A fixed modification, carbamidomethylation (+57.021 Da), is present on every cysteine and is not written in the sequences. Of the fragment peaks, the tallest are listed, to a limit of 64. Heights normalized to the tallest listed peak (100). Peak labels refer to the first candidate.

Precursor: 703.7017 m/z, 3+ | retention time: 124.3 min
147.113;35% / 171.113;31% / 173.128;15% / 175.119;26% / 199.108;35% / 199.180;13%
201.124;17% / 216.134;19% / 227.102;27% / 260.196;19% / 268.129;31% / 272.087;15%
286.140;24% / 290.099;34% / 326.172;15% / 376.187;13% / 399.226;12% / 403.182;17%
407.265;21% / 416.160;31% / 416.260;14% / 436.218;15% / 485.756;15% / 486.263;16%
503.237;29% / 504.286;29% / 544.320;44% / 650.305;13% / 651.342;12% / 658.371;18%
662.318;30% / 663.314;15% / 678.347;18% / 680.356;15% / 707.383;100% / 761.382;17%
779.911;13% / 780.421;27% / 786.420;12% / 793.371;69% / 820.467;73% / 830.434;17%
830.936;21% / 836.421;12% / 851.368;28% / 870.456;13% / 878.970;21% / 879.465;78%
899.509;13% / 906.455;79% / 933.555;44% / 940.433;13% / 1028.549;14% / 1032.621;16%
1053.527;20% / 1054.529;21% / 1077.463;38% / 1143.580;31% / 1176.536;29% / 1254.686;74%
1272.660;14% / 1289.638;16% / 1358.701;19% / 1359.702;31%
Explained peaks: y(1) +R (175.119), y(3) +QL (416.260), y(4) +Q (544.320), y(5) +Y (707.383), y(6) +I (820.467), y(7) +I (933.555), y(8) +V (1032.621), b(4) (416.160), b(9) (851.368), b(11) +PE (1077.463), b(12) +V (1176.536), PEV internal (326.172), PPGPS internal (436.218)
Best match: TGPCPPGPSPEVIIYQQLR (very high)
Elemental formula: C94H149N25O28S
Monoisotopic mass: 2108.0725 Da
Precursor mass error: +5.1 ppm
Backbone bonds with an ion: 9 of 18
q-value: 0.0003
Observed mass: 2108.083 Da
Order not shown by the fragments: T1-C4, P5-S9, P10-E11, Q17-L18
Probably co-isolated: SSDLKFELFPTSVSKDELQNHFIK, charge 4, m/z 703.12; its peaks: y(1) (147.113), y(2) (260.196), b(3) (290.099), b(4) (403.182), y(3) (407.265), y(5) (658.371), b(6) (678.347), y(7) (899.509), y(8) (1028.549), y(9) (1143.580), y(11) (1358.701)

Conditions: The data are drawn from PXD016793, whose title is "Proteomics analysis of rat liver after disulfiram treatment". The sample derives from Rattus norvegicus. Sample details: strain: Sprague-Dawley; material: liver; treatment: none (standard diet alone); dose: 0 mg/kg body weight; medium: standard diet; time: 12 weeks. Protease: trypsin. Instrument: Q Exactive; fragmentation: HCD.